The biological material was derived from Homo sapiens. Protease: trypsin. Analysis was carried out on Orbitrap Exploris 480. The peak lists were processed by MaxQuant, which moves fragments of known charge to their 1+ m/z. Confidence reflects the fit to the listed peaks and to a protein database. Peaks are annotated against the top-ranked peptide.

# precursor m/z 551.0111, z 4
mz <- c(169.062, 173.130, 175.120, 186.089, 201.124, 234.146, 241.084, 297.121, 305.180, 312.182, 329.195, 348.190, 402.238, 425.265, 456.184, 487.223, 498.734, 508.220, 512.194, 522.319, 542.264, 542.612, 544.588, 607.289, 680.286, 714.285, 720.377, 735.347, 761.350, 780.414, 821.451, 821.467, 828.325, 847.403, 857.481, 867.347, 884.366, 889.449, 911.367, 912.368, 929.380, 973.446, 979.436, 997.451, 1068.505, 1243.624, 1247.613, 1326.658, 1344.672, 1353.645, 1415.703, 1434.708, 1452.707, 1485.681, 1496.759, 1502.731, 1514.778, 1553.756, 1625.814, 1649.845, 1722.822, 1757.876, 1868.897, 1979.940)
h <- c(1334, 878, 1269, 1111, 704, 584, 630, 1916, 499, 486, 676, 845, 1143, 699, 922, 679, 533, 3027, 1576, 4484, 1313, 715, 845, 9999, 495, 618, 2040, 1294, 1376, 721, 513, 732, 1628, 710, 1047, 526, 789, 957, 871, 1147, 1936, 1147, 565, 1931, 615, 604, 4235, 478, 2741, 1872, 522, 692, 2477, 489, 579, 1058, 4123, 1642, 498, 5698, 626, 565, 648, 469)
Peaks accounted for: 175.120 = y1+; 312.182 = y2+; 425.265 = y3+; 522.319 = y4+; 305.180 = y5++; 780.414 = y7+; 1243.624 = y10+; 1344.672 = y11+; 1514.778 = y13+; 1757.876 = y15+; 1326.658 = y11-H2O+; 720.377 = y12-H2O++; 1496.759 = y13-H2O+; 1625.814 = y14-NH3+; 1868.897 = y16-H2O+; 169.062 = b2-H2O+; 297.121 = b3-H2O+
Proposed peptide: EGQEDQGLTK[+57.0215]DYGNSPLHR [0.50] / EGQEDQGLTKD[+57.0215]YGNSPLHR [0.15]
Neutral mass: 2200.015 Da